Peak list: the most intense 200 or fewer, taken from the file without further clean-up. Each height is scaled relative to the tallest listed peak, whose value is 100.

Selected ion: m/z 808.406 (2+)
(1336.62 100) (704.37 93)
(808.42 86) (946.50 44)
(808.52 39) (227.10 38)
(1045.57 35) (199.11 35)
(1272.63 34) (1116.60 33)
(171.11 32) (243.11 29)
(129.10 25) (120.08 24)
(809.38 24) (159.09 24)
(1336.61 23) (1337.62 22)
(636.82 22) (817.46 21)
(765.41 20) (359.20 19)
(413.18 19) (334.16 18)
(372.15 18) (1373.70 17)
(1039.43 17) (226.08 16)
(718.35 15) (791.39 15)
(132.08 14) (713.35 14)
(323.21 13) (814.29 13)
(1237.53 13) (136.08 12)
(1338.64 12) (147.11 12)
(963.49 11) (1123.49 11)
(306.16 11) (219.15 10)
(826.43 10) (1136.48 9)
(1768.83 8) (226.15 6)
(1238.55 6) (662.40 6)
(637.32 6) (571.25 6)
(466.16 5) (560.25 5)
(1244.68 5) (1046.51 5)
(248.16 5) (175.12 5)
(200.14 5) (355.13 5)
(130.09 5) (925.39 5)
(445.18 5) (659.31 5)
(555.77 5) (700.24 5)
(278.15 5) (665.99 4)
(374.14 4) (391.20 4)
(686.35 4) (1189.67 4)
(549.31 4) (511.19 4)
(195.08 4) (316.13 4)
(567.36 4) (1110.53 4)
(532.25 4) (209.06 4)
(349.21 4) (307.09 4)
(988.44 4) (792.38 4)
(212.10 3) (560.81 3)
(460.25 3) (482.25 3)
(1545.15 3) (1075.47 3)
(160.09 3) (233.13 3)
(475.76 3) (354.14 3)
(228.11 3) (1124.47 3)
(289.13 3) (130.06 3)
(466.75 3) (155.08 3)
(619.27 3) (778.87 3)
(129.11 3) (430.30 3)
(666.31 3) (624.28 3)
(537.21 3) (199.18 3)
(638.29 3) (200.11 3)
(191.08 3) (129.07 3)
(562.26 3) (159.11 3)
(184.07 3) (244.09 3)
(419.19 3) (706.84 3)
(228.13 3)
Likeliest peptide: NQEQAVEIPFTPSR [confident]
PTMs: none
Chemical formula: C70H110N20O24
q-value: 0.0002
From protein: Cytoplasmic aconitate hydratase (NEMVEDRAFT_v1g93721, A7RU37)
Taxon: Nematostella vectensis
Measured neutral mass: 1614.797 Da
Stretches of unproven order: N1-Q2, P9-F10, P12-S13
Fragment assignments: 120.08 F immonium | 175.12 y1 | 226.08 b2-NH3 | 243.11 b2 | 354.14 b3-H2O | 355.13 b3-NH3 | 359.20 y3 | 372.15 b3 | 460.25 y4 | 571.25 b5 | 686.35 y6-H2O | 704.37 y6 | 817.46 y7 | 946.50 y8 | 1045.57 y9 | 1116.60 y10 | 1244.68 y11 | 1373.70 y12

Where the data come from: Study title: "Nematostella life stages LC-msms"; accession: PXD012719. This sample is of Nematostella vectensis origin. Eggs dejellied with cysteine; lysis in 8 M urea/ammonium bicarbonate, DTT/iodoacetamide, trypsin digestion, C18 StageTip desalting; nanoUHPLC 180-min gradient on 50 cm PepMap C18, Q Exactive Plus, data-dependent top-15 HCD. Digestion protease: trypsin. The software merged each recognised isotope cluster into one peak at charge 1.